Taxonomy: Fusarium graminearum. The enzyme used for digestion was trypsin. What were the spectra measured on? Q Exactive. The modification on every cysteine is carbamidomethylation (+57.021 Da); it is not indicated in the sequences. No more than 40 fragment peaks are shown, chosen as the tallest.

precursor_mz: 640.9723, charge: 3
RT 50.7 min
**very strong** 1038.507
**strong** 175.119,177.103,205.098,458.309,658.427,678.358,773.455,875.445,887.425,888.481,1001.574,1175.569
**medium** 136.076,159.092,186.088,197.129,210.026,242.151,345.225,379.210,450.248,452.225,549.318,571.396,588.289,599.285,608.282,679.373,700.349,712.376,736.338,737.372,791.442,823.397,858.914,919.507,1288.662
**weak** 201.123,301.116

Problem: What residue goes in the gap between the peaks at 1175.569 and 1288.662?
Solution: Spacing 113.093 -> leucine or isoleucine (L/I), residue mass 113.084.

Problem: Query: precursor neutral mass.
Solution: It comes to 1919.895 Da, via (m/z − 1.00728) × 3.

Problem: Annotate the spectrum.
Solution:
y1: 175.119
y3: 452.225
y5: 712.376
y6: 875.445
y7: 1038.507
y8: 1175.569
y8 2+: 588.289
y9: 1288.662
y11 2+: 737.372
y13 2+: 823.397
y14 2+: 858.914
y15 2+: 887.425
b2: 205.098
y10-NH3 2+: 700.349
a2: 177.103
int. GQ: 186.088
int. DGQ: 301.116
Y immonium: 136.076

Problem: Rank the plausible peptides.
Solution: FGAGDGQLHYYLFNYR
Certainty: 0.99
Other possibilities: none
Another precursor seems to contribute: LQHAVELQIDDSLLVAR [z=3] - b2 242.151, y3 345.225, b3 379.210, b4 450.248, y4 458.309, b5 549.318, y5 571.396, y6 658.427, b6 678.358, y7 773.455, b7 791.442, y8 888.481, b8 919.507